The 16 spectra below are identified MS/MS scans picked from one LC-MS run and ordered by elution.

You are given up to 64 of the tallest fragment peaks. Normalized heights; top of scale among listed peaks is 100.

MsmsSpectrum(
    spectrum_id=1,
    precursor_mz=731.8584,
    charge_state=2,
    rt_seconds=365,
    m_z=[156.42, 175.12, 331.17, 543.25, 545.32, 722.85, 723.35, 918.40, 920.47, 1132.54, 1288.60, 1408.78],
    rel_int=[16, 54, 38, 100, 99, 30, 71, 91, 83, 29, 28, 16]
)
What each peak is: y1 +R at 175.12; y5 at 545.32; y8 +YPD at 920.47; y10 +PD at 1132.54; b3 +SSR at 331.17; b5 +PD at 543.25; b8 +YPD at 918.40; b12 at 1288.60; precursor-18^2+ at 722.85; precursor-17^2+ at 723.35
Candidate: SSRPDYPDGGQKR, probability 90%
Bonds covered: 4 of 12
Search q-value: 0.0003
From protein: ADP-L-glycero-D-manno-heptose-6-epimerase (rfaD, A0A4P6HLI4)
Neutral mass: 1461.702 Da
Stretches of unproven order: S1-R3, P4-D5, Y6-D8, G9-K12

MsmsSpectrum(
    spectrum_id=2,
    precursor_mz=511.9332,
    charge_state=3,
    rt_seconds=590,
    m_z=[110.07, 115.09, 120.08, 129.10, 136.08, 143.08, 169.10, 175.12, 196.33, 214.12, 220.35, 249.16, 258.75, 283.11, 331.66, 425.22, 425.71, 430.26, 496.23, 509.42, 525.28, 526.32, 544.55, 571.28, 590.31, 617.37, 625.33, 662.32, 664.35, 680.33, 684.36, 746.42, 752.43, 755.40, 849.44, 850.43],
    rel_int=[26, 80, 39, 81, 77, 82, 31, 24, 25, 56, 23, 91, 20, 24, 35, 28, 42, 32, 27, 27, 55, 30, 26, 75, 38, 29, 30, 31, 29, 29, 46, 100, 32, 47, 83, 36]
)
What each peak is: y1 +R at 175.12; y5 at 571.28; y6 +L at 684.36; y7 +A at 755.40; b4 at 496.23; b8 at 850.43; b8^2+ at 425.71; b13^2+ at 680.33; b6-18^2+ at 331.66; immonium H at 110.07
Candidate: SRHDPSVALGHMAR, probability 90%
Bonds covered: 5 of 13
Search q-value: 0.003
From protein: DUF86 domain-containing protein (C3Y92_06300, A0A4P6HI96)
Neutral mass: 1532.778 Da
Stretches of unproven order: S1-D4, P5-V7, G10-A13

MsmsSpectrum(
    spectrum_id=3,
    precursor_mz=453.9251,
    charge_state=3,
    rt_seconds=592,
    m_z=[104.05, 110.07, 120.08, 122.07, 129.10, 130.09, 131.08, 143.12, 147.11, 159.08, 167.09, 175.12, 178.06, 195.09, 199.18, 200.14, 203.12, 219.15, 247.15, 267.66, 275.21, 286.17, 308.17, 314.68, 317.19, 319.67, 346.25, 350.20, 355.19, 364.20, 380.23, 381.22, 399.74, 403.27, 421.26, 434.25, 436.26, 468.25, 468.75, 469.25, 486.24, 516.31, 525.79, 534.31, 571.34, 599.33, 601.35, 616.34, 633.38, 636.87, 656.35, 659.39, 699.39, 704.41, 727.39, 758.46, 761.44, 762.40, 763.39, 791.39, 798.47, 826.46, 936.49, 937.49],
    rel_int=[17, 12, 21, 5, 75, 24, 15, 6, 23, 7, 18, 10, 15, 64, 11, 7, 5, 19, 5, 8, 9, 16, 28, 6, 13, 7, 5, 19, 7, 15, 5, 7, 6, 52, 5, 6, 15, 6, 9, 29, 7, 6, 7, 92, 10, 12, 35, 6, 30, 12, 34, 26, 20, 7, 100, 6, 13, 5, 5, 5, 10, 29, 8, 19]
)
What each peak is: y1 +K at 147.11; y2 +K at 275.21; y3 +A at 346.25; y4 +G at 403.27; y5 +M at 534.31; y5^2+ at 267.66; y6 +V at 633.38; y6^2+ at 317.19; y7 +A at 704.41; y8 +G at 761.44; y8^2+ at 381.22; y13^2+ at 601.35; y14^2+ +A at 636.87; b2 +SA at 159.08; b6 at 486.24; b7 +L at 599.33; b8 +G at 656.35; b9 +A at 727.39; b9^2+ at 364.20; b10 +V at 826.46; y1-18 at 129.10; y1-17 at 130.09; b8-18^2+ at 319.67; b9-18^2+ at 355.19; a2 at 131.08; a7 at 571.34; a10 at 798.47; int AK at 200.14; immonium M at 104.05
Candidate: SAGRGGLGAVMGAKK, probability 99%
Bonds covered: 11 of 14
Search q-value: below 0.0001
From protein: Aldehyde ferredoxin oxidoreductase (C3Y92_00790, A0A4V0YQC8)
Neutral mass: 1358.753 Da
Stretches of unproven order: G3-G6

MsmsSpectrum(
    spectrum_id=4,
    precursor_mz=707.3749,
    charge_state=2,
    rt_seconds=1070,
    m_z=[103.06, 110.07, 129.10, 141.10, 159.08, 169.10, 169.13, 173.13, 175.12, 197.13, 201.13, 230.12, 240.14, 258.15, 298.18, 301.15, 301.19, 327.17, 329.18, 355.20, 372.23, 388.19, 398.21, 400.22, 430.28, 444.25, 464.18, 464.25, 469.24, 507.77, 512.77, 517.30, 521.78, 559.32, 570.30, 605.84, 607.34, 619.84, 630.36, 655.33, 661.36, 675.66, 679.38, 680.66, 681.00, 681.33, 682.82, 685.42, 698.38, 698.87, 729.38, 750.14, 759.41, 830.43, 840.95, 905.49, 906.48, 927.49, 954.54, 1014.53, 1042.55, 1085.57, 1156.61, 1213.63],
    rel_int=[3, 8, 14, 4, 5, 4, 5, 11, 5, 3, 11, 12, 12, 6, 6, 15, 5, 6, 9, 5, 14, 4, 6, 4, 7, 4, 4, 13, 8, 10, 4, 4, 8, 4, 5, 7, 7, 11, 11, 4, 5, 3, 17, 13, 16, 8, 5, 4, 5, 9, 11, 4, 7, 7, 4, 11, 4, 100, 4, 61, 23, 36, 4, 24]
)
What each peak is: y1 +R at 175.12; y4 +LAA at 430.28; y5 +E at 559.32; y6 +A at 630.36; y7 +E at 759.41; y8 +A at 830.43; y9 +P at 927.49; y9^2+ at 464.25; y10 +S at 1014.53; y10^2+ at 507.77; y11 +A at 1085.57; y12 +A at 1156.61; y13 +G at 1213.63; b2 +VT at 201.13; b3 +G at 258.15; b4 +A at 329.18; b5 +A at 400.22; b8 +SPA at 655.33; y12-17^2+ at 570.30; b3-18 at 240.14; b6-18 at 469.24; a2 at 173.13; a4 at 301.19; a5 at 372.23; precursor-18^2+ at 698.38; precursor-17^2+ at 698.87; int PA-28 at 141.10; int TG at 159.08; int PA at 169.10; int TGA at 230.12; int TGAA at 301.15; int AASP at 327.17
Candidate: VTGAASPAEAELAAR, probability 99%
Bonds covered: 11 of 14
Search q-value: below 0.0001
From protein: Arginine biosynthesis bifunctional protein ArgJ (argJ, A0A4P6HY75)
Neutral mass: 1412.735 Da
Stretches of unproven order: V1-T2, L12-A14

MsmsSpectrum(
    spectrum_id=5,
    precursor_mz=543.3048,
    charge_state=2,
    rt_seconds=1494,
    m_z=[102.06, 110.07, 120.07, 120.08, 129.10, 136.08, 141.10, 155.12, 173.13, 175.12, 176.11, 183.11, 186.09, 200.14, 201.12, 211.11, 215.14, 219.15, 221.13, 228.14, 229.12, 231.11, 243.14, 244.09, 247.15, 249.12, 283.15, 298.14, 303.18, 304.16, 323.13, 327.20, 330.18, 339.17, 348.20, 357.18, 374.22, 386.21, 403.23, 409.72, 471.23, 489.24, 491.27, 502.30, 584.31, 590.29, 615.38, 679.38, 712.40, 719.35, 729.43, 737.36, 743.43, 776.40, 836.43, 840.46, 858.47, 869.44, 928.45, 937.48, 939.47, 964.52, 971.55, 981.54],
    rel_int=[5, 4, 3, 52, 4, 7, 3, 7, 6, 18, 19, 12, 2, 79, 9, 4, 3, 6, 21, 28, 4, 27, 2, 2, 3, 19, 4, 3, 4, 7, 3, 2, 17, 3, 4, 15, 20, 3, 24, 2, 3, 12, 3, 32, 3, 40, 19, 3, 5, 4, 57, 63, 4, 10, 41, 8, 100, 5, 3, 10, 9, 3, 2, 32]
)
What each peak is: y1 +R at 175.12; y2 +E at 304.16; y3 +V at 403.23; y4 +V at 502.30; y5 +L at 615.38; y6 +N at 729.43; y7 +E at 858.47; y8 +L at 971.55; b2 +NL at 228.14; b3 +E at 357.18; b4 +N at 471.23; b5 +L at 584.31; y3-17 at 386.21; y6-17 at 712.40; y7-18 at 840.46; b2-17 at 211.11; b3-18 at 339.17; a2 at 200.14; int VE-28 at 201.12; int LE-28 at 215.14; int VE at 229.12; int LE at 243.14; int EN at 244.09; int NLV at 327.20; immonium E at 102.06
Candidate: NLENLVVER, probability 99%
Bonds covered: 8 of 8
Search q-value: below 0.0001
From protein: histidine kinase (C3Y92_14170, A0A4P6HMN0)
Neutral mass: 1084.595 Da
Stretches of unproven order: none

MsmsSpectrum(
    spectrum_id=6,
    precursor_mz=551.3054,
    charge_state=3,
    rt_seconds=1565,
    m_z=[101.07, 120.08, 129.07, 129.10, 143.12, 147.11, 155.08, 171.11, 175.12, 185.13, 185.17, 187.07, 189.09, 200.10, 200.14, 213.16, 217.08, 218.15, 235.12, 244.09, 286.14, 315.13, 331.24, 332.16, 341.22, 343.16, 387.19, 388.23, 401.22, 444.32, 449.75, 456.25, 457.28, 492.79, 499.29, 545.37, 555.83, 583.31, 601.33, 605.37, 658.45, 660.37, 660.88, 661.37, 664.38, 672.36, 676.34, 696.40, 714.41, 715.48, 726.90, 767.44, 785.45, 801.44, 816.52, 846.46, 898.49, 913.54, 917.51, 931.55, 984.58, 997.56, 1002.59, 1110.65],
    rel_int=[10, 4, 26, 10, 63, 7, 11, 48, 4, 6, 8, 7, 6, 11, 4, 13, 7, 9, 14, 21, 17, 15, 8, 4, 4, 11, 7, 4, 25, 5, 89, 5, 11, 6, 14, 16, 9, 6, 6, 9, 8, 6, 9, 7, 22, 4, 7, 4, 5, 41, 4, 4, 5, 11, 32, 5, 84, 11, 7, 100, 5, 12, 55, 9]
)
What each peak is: y1 +R at 175.12; y4 +GGV at 388.23; y6 +LY at 664.38; y7 +H at 801.44; y7^2+ at 401.22; y8 +P at 898.49; y8^2+ at 449.75; y9 +V at 997.56; y9^2+ at 499.29; y10 +L at 1110.65; y10^2+ at 555.83; y11^2+ +V at 605.37; y13^2+ +DQ at 726.90; b2 +AG at 129.07; b3 +A at 200.10; b4 +D at 315.13; y12-17^2+ at 660.88; a2 at 101.07; int GAD at 244.09; int QVL at 341.22; int DQV at 343.16; int DQVL at 456.25
Candidate: AGADQVLVPHLYGGVR, probability 99%
Bonds covered: 11 of 15
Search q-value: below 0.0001
From protein: Potassium channel protein (C3Y92_11390, A0A4P6HNZ6)
Neutral mass: 1650.894 Da
Stretches of unproven order: A1-G2, L11-Y12, G13-V15
Likely also present: VADTGLTLLAK [z=2] - y1 at 147.11; b2 at 171.11; y2 at 218.15; b3 at 286.14; y3 at 331.24; b4 at 387.19; y4 at 444.32; y5 at 545.37; y6 at 658.45; y7 at 715.48; y8 at 816.52; y9 at 931.55; y10 at 1002.59

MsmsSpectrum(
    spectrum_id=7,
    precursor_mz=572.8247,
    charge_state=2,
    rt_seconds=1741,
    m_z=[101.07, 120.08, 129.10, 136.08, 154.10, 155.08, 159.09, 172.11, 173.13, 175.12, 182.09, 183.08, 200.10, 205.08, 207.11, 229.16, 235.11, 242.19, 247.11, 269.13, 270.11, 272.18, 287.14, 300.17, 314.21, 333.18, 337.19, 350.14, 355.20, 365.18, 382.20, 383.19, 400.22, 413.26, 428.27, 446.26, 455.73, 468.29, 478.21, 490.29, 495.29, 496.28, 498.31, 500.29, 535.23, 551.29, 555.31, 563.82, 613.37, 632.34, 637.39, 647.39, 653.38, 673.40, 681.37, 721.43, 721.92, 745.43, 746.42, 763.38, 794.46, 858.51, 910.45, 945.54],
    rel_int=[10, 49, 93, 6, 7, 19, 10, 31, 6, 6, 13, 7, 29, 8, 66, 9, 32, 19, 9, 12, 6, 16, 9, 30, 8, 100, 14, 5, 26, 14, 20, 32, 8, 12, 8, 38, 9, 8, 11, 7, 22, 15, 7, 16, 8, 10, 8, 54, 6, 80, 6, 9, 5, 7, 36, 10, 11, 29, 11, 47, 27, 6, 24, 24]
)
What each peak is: y2 +GE at 205.08; y3 +K at 333.18; y4 +I at 446.26; y5 +W at 632.34; y6 +I at 745.43; y7 +L at 858.51; y8 +S at 945.54; b2 +QA at 200.10; b3 +S at 287.14; b4 +L at 400.22; b2-18 at 182.09; b2-17 at 183.08; b3-18 at 269.13; b3-17 at 270.11; b4-17 at 383.19; b5-18 at 495.29; b5-17 at 496.28; b6-18 at 681.37; b7-18 at 794.46; b9-18^2+ at 490.29; a1 at 101.07; a2 at 172.11; precursor-18^2+ at 563.82; int IK at 242.19; int IW-28 at 272.18; int IW at 300.17; int SLI at 314.21; int LIW at 413.26; int WIK at 428.27; int SLIW at 500.29; immonium W at 159.09
Candidate: QASLIWIKGE, probability 99%
Bonds covered: 7 of 9
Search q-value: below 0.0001
From protein: Laccase domain-containing protein (C3Y92_11190, A0A4V0YQW8)
Neutral mass: 1143.635 Da
Stretches of unproven order: Q1-A2, G9-E10

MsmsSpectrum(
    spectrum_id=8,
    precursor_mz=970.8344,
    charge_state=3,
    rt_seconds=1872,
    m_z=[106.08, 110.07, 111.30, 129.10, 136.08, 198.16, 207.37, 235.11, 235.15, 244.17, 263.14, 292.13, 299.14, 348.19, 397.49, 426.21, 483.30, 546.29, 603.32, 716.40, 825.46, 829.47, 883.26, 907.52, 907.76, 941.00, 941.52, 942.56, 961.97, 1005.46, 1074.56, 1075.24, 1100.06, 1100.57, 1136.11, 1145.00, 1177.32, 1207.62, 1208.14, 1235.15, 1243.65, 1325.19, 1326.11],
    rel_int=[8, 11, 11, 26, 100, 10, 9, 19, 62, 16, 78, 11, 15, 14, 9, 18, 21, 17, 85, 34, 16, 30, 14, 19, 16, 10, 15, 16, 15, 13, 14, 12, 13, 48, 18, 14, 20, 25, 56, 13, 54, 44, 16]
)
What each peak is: y4 at 348.19; y6 +PT at 546.29; y7 +G at 603.32; y8 +I at 716.40; y9 +L at 829.47; y10 +L at 942.56; y22^2+ at 1100.06; y25^2+ +GSA at 1207.62; b2 +VY at 263.14; b3 +Y at 426.21; y1-18 at 129.10; a2 at 235.15; int YAG at 292.13; immonium Y at 136.08
Candidate: VYYAGSAGADDVEIDKSNILLIGPTGSGK, probability 90%
Bonds covered: 10 of 28
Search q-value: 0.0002
From protein: ATP-dependent Clp protease ATP-binding subunit ClpX (clpX, A0A4P6I2L7)
Neutral mass: 2909.481 Da
Stretches of unproven order: V1-Y2, G5-A7, G8-I19, P24-T25, G26-K29

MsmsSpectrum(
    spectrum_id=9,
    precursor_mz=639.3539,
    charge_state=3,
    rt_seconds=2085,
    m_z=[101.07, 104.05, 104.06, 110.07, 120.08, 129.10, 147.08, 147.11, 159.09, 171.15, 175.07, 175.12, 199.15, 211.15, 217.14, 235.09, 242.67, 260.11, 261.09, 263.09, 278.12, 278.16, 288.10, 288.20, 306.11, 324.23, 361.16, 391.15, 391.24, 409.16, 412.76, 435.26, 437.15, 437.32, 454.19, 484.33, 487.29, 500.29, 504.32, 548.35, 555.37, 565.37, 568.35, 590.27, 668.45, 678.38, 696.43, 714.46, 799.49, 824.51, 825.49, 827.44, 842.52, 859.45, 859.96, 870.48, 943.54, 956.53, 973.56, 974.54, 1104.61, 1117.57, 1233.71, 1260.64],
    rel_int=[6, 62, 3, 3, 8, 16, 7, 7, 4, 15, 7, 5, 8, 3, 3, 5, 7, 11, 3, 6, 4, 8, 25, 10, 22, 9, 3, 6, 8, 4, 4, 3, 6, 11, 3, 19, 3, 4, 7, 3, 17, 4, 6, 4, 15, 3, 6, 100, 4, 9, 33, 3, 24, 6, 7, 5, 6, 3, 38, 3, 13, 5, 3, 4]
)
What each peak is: y1 +R at 175.12; y2 +I at 288.20; y4 +PV at 484.33; y4^2+ at 242.67; y5 +A at 555.37; y6 +L at 668.45; y7 +M at 799.49; y9 +SG at 943.54; y12 +DAM at 1260.64; y16^2+ at 859.45; b2 +VV at 199.15; b11 at 1117.57; a2 at 171.15; immonium M at 104.05; y16^2+ isotope at 859.96
Candidate: VVSEIKDAMSGMLAPVIR, probability 99%
Bonds covered: 9 of 17
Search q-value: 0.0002
From protein: Translation initiation factor IF-2 (infB, A0A4P6HNW6)
Neutral mass: 1915.040 Da
Stretches of unproven order: S3-K6, D7-M9, S10-G11, P15-V16
Likely also present: SSMMQPLLLMK [z=2] - y1 at 147.11; b2 at 175.07; y2 at 278.16; b3 at 306.11; y3 at 391.24; b4 at 437.15; y4 at 504.32; y6 at 714.46; y7 at 842.52; y8 at 973.56; y9 at 1104.61

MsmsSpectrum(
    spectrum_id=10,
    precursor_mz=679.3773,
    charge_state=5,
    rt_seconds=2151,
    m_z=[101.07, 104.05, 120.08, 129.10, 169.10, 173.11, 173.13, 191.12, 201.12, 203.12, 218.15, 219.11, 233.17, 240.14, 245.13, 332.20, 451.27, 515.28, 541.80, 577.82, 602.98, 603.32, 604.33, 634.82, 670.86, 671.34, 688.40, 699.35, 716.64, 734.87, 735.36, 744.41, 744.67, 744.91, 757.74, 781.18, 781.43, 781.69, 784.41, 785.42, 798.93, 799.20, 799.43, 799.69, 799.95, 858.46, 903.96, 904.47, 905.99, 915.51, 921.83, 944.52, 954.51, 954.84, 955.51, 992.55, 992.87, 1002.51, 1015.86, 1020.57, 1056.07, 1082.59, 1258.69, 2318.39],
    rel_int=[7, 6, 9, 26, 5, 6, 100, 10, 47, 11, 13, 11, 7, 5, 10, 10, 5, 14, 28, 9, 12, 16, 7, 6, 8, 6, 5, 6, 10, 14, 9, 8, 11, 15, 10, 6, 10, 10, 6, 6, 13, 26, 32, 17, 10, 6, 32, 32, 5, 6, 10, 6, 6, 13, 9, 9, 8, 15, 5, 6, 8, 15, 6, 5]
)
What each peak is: y2 +AK at 218.15; y5 +PAE at 515.28; y11 at 1082.59; y11^2+ at 541.80; y13^2+ +DA at 634.82; y14^2+ +E at 699.35; y15^2+ +A at 734.87; y16^2+ +V at 784.41; y19^2+ +PAA at 903.96; y19^3+ at 602.98; y29^3+ at 954.51; b2 +TV at 201.12; b30^3+ at 992.55; y1-18 at 129.10; a2 at 173.13; int PAA at 240.14; int AFI at 332.20; immonium F at 120.08; y19^3+ isotope at 603.32; y29^3+ isotope at 954.84
Candidate: TVAFIVDVTKALEAKPAAVAEDAPAEAAKPAEAK, probability 90%
Bonds covered: 11 of 33
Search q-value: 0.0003
From protein: Heterodisulfide reductase subunit A (C3Y92_17695, A0A4P6HU23)
Neutral mass: 3391.850 Da
Stretches of unproven order: T1-V2, A3-I5, V6-K15, P16-A18, D22-A23, P24-K29, A31-E32, A33-K34

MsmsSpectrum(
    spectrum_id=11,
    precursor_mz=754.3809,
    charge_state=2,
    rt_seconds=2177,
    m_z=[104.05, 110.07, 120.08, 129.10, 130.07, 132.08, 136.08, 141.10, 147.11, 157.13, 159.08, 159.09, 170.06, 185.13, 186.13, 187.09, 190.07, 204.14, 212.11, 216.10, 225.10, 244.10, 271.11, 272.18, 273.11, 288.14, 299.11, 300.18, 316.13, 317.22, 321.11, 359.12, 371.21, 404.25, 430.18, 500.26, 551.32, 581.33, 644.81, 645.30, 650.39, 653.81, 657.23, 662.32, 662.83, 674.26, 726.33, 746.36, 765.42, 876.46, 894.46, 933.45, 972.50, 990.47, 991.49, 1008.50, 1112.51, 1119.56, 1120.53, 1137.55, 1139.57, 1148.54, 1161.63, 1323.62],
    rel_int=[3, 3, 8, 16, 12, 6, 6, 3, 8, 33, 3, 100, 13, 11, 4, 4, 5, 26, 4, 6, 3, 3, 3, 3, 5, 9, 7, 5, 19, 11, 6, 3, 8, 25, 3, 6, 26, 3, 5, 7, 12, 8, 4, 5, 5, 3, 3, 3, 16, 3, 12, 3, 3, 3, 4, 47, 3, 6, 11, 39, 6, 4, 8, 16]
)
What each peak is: y1 +K at 147.11; y2 +G at 204.14; y3 +L at 317.22; y4 +S at 404.25; y5 +F at 551.32; y6 +V at 650.39; y7 +D at 765.42; y8 +E at 894.46; y9 +N at 1008.50; y10 +E at 1137.55; y11 +W at 1323.62; y11^2+ at 662.32; b2 +AL at 185.13; b3 +W at 371.21; b4 +E at 500.26; y1-18 at 129.10; y2-18 at 186.13; y8-18 at 876.46; y9-17 at 991.49; y10-17 at 1120.53; y11-17^2+ at 653.81; a2 at 157.13; int EN at 244.10; int WE-28 at 288.14; int WE at 316.13; int NED at 359.12; immonium F at 120.08; immonium W at 159.09; y11^2+ isotope at 662.83
Candidate: ALWENEDVFSLGK, probability 99%
Bonds covered: 11 of 12
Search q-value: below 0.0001
From protein: Cyclic dehypoxanthine futalosine synthase (mqnC, A0A4V0YQV2)
Neutral mass: 1506.747 Da
Stretches of unproven order: A1-L2

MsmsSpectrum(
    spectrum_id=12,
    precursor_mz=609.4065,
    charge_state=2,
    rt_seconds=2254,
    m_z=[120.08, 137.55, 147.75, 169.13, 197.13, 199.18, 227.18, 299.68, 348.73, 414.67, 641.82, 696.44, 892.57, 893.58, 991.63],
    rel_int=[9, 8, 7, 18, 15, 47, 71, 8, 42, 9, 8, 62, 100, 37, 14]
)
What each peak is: y6 at 696.44; y6^2+ at 348.73; y8 +PV at 892.57; y9 +V at 991.63; b2 +LI at 227.18; a2 at 199.18; int VP-28 at 169.13; int VP at 197.13
Candidate: LIVPVPLLTPR, probability 90%
Bonds covered: 3 of 10
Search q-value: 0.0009
From protein: DUF2867 domain-containing protein (C3Y92_16105, A0A4P6HR32)
Neutral mass: 1216.798 Da
Stretches of unproven order: P4-V5, P6-R11

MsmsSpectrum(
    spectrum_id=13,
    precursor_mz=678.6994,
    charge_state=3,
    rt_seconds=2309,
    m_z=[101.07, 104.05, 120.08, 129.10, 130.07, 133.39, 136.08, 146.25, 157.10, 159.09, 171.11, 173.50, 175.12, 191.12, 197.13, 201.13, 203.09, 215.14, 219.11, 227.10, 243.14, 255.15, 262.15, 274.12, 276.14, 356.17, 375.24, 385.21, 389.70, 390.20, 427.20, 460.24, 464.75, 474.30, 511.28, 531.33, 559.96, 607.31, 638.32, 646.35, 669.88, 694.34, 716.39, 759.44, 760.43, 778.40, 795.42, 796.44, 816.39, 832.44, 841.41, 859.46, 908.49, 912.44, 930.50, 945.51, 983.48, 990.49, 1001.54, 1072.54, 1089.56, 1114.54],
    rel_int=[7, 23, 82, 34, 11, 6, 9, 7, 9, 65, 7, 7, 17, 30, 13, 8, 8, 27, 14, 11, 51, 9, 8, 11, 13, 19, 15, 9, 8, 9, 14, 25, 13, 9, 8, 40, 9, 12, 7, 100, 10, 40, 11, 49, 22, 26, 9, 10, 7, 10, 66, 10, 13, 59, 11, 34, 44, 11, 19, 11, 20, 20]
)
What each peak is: y1 +R at 175.12; y2 +S at 262.15; y3 +L at 375.24; y4 +V at 474.30; y5 +G at 531.33; y6 +D at 646.35; y7 +L at 759.44; y8 +W at 945.51; y13^2+ at 716.39; y17^2+ at 908.49; b2 +AF at 219.11; b3 +G at 276.14; b10 at 990.49; b11 +V at 1089.56; b12^2+ +W at 638.32; y8-17^2+ at 464.75; b11-17 at 1072.54; a2 at 191.12; int GV-28 at 129.10; int GV at 157.10; int LS at 201.13; int GVEV at 385.21; immonium F at 120.08; immonium W at 159.09
Candidate: AFGVEVKGDSVWLDGVLSR, probability 99%
Bonds covered: 12 of 18
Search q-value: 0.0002
From protein: inorganic diphosphatase (C3Y92_11915, A0A4P6HRG7)
Neutral mass: 2033.076 Da
Stretches of unproven order: A1-F2, V4-V6, K7-S10
Likely also present: ELMAAFSFPGMR [z=2] - b2 at 243.14; y4 at 460.24; y5 at 607.31; y6 at 694.34; y7 at 841.41; y8 at 912.44; y9 at 983.48

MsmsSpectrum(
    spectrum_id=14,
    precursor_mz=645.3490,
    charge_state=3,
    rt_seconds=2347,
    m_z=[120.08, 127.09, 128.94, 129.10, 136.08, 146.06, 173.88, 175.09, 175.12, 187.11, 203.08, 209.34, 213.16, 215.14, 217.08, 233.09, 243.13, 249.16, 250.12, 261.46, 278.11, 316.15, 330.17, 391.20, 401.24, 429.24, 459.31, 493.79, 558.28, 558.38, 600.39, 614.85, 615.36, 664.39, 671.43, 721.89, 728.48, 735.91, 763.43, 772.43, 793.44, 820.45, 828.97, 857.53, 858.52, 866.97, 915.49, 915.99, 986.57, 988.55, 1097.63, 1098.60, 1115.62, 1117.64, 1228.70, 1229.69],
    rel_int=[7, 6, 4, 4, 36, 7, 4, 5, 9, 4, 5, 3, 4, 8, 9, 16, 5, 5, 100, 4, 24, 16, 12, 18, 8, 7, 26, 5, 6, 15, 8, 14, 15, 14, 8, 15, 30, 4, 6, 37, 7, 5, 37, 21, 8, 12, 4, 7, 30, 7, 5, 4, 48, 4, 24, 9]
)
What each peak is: y1 +R at 175.12; y4 +GKV at 459.31; y5 +V at 558.38; y7 +GL at 728.48; y8 +E at 857.53; y9 +E at 986.57; y9^2+ at 493.79; y10 +E at 1115.62; y11 +L at 1228.70; y11^2+ at 614.85; y12^2+ +V at 664.39; y13^2+ +D at 721.89; y14^2+ +T at 772.43; y15^2+ +L at 828.97; b2 +NY at 278.11; b3 +L at 391.20; y10-17 at 1098.60; y14-18^2+ at 763.43; y15-17^2+ at 820.45; a2 at 250.12; int VL at 213.16; int LT at 215.14; int TD at 217.08; int LE at 243.13; int TDV at 316.15; int LTD at 330.17; int LTDV at 429.24; immonium Y at 136.08; y11^2+ isotope at 615.36
Candidate: NYLTDVLEEEGLVGKVR, probability 99%
Bonds covered: 12 of 16
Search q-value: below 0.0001
From protein: Indolepyruvate oxidoreductase subunit IorA (iorA, A0A4P6HRN3)
Neutral mass: 1933.025 Da
Stretches of unproven order: N1-Y2, G11-L12, G14-V16

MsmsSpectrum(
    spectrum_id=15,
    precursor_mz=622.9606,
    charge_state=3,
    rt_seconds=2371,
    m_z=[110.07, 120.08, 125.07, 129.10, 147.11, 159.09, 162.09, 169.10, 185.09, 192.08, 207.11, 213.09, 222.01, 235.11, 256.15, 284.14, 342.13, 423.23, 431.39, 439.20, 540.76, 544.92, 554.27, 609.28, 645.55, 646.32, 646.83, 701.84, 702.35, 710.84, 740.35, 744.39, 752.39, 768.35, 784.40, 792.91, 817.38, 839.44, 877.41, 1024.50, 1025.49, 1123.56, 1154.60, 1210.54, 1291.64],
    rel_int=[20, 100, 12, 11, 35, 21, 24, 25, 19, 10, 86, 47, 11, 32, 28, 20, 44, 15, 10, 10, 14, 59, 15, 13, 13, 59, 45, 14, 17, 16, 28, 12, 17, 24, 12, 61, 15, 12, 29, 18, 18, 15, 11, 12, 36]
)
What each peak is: y1 +K at 147.11; y3 +FE at 423.23; y4 +M at 554.27; y5 +W at 740.35; y6 +H at 877.41; y6^2+ at 439.20; y8 +VF at 1123.56; y10 +PA at 1291.64; y10^2+ at 646.32; y11^2+ +E at 710.84; y12^2+ +D at 768.35; y13^3+ +P at 544.92; b2 +FS at 235.11; y1-18 at 129.10; y11-18^2+ at 701.84; a2 at 207.11; int PA at 169.10; int SP at 185.09; int PD at 213.09; int PDE at 342.13; immonium H at 110.07; immonium F at 120.08; immonium W at 159.09; y11-18^2+ isotope at 702.35
Candidate: FSPDEPAVFHWMFEK, probability 99%
Bonds covered: 10 of 14
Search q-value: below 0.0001
From protein: Alpha-1,4 glucan phosphorylase (C3Y92_18205, A0A4P6HP61)
Neutral mass: 1865.860 Da
Stretches of unproven order: F1-S2, P6-A7, V8-F9, F13-E14

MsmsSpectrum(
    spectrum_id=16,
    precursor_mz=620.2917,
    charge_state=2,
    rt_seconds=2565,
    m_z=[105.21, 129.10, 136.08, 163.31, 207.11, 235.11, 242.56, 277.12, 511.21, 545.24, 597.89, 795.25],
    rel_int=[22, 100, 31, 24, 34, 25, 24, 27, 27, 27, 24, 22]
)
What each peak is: y4 at 545.24; b2 +AY at 235.11; b4 +FE at 511.21; a2 at 207.11; immonium Y at 136.08
Candidate: AYFEIAPENW, probability 90%
Bonds covered: 3 of 9
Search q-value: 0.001
From protein: Rubrerythrin (C3Y92_16245, A0A4P6HN74)
Neutral mass: 1238.569 Da
Stretches of unproven order: A1-Y2, F3-E4, I5-A6, P7-W10

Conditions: Recorded for this sample: material: cells; genotype: wild type; treatment: electron donor: ethanol; dose: 20 mM; medium: sulfate basal medium with cobalt and vitamin B12; time: mid-exponential phase. Protein cleavage by trypsin. Instrument and fragmentation method: Orbitrap Exploris 480, HCD.